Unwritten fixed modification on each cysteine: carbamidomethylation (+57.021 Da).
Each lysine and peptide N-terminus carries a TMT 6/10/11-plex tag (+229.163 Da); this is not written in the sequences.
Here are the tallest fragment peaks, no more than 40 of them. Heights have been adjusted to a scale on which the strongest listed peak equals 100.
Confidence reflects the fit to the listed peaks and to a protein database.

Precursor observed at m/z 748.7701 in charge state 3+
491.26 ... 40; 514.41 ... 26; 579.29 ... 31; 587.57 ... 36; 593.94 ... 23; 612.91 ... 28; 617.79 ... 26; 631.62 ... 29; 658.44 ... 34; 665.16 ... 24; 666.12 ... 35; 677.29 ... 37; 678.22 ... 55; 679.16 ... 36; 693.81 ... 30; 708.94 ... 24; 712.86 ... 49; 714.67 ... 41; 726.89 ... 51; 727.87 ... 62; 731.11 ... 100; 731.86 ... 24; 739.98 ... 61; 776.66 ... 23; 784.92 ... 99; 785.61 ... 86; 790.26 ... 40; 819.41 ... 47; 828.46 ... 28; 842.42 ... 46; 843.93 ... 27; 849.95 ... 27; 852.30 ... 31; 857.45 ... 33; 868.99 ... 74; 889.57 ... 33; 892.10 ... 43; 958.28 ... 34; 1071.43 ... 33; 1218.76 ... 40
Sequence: TLISENAIFHVDLVSK 98%
Elemental formula: C97[13C]8H172N22[15N]2O29
Mass error: -2.1 ppm
Cleavages seen: 7 of 15
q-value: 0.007
Organism: Rattus norvegicus
Order not fixed by the main ion series: T1-E5, N6-A7, F9-H10, V14-K16
Explained peaks:
b12(2+)	785.61
b11(2+)	727.87
b10(2+)	678.22
b13(2+)	842.42
y5	790.26
y11(3+)	491.26
y8(2+)	587.57
b7	958.28
y6	889.57
b8	1071.43
b12-H2O(2+) or b12-NH3(2+)	776.66

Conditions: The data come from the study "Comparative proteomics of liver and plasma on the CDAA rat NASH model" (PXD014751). Sample: Rattus norvegicus. Sample details: strain: Han Wistar (RjHan:WI); time: 12 weeks on diet; diet: CDAA and CSAA animals mixed in one TMT plex. Protein cleavage by trypsin. Instrument: Orbitrap Fusion Lumos; fragmentation: CID. Fragment m/z values are accurate only to about 0.5.